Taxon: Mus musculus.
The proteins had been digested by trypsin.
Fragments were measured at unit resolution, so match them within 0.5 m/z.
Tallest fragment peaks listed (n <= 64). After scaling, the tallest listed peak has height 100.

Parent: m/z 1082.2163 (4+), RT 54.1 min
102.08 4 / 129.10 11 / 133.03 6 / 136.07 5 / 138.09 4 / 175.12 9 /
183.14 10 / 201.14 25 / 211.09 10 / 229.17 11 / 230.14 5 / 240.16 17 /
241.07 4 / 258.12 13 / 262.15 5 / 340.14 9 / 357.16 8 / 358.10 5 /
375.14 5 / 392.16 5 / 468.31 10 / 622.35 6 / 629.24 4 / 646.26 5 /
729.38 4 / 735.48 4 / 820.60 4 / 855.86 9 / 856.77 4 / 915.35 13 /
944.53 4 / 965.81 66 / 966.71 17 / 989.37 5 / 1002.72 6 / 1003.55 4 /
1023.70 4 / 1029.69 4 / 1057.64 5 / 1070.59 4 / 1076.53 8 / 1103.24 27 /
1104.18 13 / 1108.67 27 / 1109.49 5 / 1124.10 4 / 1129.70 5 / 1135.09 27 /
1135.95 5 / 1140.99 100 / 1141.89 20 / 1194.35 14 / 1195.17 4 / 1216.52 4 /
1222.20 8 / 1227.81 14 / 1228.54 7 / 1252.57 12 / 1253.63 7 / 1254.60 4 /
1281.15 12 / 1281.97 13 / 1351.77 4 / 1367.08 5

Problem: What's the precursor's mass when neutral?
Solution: Multiplying (m/z − 1.00728) by 4 gives a neutral mass of 4324.836 Da.

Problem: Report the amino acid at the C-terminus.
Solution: R = arginine.

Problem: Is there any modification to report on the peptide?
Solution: Yep: carbamidomethylation on C5, carbamidomethylation on C7, carbamidomethylation on C16, carbamidomethylation on C19 and carbamidomethylation on C35.

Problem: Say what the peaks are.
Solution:
y30+++ or b19++: 1140.99
y17++: 965.81
y19++: 1103.24
a2: 201.14
y32+++: 1227.81
y16++: 915.35
y11: 1252.57
y33+++: 1281.15
b2: 229.17
b4-H2O: 468.31
b2-H2O: 211.09
y1: 175.12
b3-H2O: 340.14
y11 isotope: 1253.63
y5: 622.35
b5: 646.26
Imm-Y: 136.07
y6: 735.48
y12: 1351.77
a1: 102.08
b6-H2O: 729.38
b5-NH3: 629.24

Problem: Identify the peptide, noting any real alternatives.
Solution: EVEQC[Carbamidomethyl]TC[Carbamidomethyl]PPGYRGPSC[Carbamidomethyl]QDC[Carbamidomethyl]DTGYTRVPSGLYLGTC[Carbamidomethyl]ER
How sure: secure

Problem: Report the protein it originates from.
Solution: Basement membrane-specific heparan sulfate proteoglycan core protein (Hspg2, Q05793), residues 1122 to 1158.